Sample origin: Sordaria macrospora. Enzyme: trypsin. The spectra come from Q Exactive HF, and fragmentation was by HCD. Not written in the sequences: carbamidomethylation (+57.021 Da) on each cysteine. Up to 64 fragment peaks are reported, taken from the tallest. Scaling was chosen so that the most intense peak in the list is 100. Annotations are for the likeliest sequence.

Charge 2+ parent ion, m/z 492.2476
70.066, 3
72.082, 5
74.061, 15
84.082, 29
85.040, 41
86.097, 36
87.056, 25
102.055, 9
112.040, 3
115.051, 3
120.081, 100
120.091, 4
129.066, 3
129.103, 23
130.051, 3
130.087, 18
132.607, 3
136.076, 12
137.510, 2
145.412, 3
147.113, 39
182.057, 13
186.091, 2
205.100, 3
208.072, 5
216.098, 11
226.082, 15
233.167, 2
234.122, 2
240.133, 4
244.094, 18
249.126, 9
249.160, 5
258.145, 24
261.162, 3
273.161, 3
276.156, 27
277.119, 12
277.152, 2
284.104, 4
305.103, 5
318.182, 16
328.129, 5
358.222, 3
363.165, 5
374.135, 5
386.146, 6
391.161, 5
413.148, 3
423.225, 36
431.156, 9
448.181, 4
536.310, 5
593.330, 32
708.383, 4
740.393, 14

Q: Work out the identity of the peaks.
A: 147.113 y1 +K, 276.156 y2 +E, 423.225 y3 +F, 536.310 y4 +L, 593.330 y5 +G, 740.393 y6 +F, 130.051 b1 +[Formyl]-T, 244.094 b2 +N, 391.161 b3 +F, 448.181 b4 +G, 129.103 y1-H2O, 130.087 y1-NH3, 258.145 y2-H2O, 226.082 b2-H2O, 374.135 b3-NH3, 431.156 b4-NH3, 102.055 a1, 216.098 a2, 363.165 a3, 205.100 int. FG, 233.167 int. LF-CO, 249.126 int. FE-CO, 261.162 int. LF, 277.119 int. FE, 318.182 int. FGL, 74.061 T immonium, 84.082 K-NH3 immonium, 86.097 L/I immonium, 87.056 N immonium, 120.081 F immonium

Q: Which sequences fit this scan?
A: [Formyl]-TNFGLFEK - strong, 90%